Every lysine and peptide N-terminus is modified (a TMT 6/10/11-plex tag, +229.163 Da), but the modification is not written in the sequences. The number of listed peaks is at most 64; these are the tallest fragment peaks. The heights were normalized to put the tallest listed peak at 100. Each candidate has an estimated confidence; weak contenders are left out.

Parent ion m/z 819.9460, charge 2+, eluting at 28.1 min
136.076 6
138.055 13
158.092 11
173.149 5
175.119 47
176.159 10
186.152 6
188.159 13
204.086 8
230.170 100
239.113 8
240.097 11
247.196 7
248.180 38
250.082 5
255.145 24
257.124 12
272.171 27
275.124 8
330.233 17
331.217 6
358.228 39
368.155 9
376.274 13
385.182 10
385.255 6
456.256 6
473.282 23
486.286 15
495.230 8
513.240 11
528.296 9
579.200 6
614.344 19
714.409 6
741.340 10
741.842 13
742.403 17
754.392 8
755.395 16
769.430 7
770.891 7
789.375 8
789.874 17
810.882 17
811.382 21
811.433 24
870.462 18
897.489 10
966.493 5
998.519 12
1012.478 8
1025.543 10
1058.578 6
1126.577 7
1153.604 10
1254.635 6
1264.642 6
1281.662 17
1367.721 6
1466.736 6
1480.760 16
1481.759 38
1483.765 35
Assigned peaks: [(175.119, "y1 +R"), (272.171, "y2 +P"), (385.255, "y3 +L"), (769.430, "y6 +QQQ"), (897.489, "y7 +Q"), (1025.543, "y8 +Q"), (1153.604, "y9 +Q"), (1281.662, "y10 +Q"), (358.228, "b1 +Q"), (486.286, "b2 +Q"), (614.344, "b3 +Q"), (742.403, "b4 +Q"), (870.462, "b5 +Q"), (998.519, "b6 +Q"), (1126.577, "b7 +Q"), (1254.635, "b8 +Q"), (1367.721, "b9 +L"), (158.092, "y1-NH3"), (255.145, "y2-NH3"), (1264.642, "y10-NH3"), (330.233, "a1"), (714.409, "a4"), (811.433, "parent-NH3^2"), (385.182, "int QQQ"), (513.240, "int QQQQ"), (230.170, "tag ion")]
Match: QQQQQQQQLPR
Match confidence: 99%
Alternatives: none in contention
Chemical formula: C65[13C]4H116N23[15N]O22
Precursor mass error: -1.6 ppm
Bond coverage: 10 of 10
Protein's organism: Drosophila melanogaster
Residues whose order the peaks leave open: none

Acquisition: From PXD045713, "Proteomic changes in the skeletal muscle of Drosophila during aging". The sample material stems from Drosophila melanogaster. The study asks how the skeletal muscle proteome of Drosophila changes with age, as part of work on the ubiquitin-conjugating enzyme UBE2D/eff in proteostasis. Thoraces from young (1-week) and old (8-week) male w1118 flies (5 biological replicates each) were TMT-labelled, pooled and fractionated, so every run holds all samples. Sample conditions: run type: fraction series; strain: w1118; material: thorax (skeletal muscle), male; mixed conditions: age 1 week and 8 weeks; fraction: 2. Proteins were subjected to digestion with trypsin. The spectra come from Orbitrap Fusion, and fragmentation was by HCD.